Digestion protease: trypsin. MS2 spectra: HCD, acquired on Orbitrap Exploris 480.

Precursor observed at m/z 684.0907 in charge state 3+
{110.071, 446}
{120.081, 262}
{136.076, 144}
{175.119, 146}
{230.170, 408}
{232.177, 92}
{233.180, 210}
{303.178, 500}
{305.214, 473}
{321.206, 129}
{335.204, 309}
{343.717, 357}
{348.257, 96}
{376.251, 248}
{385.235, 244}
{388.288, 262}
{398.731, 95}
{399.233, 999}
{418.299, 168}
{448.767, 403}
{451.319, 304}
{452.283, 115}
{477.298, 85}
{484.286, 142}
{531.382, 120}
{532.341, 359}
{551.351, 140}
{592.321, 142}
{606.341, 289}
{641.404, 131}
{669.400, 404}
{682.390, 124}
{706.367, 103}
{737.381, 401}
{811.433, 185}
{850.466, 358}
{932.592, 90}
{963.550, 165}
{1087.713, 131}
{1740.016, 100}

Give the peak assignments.
451.32: y1 +K(+304.21), 1087.71: y4 +FGK(+304.21), 376.25: b1 +(+304.21)-A, 477.30: b2 +T, 606.34: b3 +E, 737.38: b4 +M, 850.47: b5 +L, 963.55: b6 +I, 348.26: a1, 120.08: imm. F, 305.21: cleaved tag

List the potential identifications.
#1 (+304.21)-ATEMLIFGK(+304.21)K(+304.21) (prob. 99%)

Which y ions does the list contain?
y1 and y4.

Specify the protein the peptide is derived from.
Enoyl-CoA delta isomerase 2 (ECI2, O75521), residues 296 to 305.